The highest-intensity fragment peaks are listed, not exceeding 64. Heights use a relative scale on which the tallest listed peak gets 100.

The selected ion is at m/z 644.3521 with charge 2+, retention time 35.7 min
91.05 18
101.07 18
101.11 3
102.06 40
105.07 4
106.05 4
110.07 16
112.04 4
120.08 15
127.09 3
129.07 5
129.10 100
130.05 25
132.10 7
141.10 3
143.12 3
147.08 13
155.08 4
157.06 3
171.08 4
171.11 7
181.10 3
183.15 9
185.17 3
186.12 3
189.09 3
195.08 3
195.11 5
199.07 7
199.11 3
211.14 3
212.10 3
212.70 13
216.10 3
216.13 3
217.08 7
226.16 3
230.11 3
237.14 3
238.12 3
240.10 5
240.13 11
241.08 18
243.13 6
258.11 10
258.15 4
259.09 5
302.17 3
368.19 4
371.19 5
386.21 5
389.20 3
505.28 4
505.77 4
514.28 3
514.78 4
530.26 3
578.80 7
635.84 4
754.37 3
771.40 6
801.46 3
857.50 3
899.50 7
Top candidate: KEQTGNLKQEL - 99%
Modified residues: none; Elemental formula: C54H94N16O20; Monoisotopic mass: 1286.6830 Da; Mass error: +5.1 ppm; Bonds covered: 7 of 10; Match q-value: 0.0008; Source protein: ATP-dependent RNA helicase DDX24 (DDX24, Q9GZR7); Residues: 363-373; Protein's organism: Homo sapiens; Measured neutral mass: 1286.690 Da
Fragment matches: {"y_1+": 132.10, "y_3+": 389.20, "y_7+": 801.46, "b_2+": 258.15, "b_3+": 386.21, "b_7+": 771.40, "b_8+": 899.50, "b_9++": 514.28, "b_10++": 578.80, "y_2-H2O+": 243.13, "y_3-H2O+": 371.19, "b_2-H2O+": 240.13, "b_3-H2O+": 368.19, "b_7-NH3+": 754.37, "b_9-H2O++": 505.28, "b_9-NH3++": 505.77, "a_1+": 101.11, "precursor-NH3++": 635.84, "imm Q": 101.07, "imm E": 102.06, "b_9++ isotope": 514.78}

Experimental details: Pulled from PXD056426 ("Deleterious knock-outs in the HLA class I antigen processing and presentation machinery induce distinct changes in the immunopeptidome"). Source organism: Homo sapiens. The sample: strain: HAP1; material: cultured cells; extract: HLA class I immunopeptides (W6/32 immunoprecipitation). Peptides analyzed as is, no protease digest. Peptides were fragmented with HCD and the spectra were recorded on Q Exactive HF.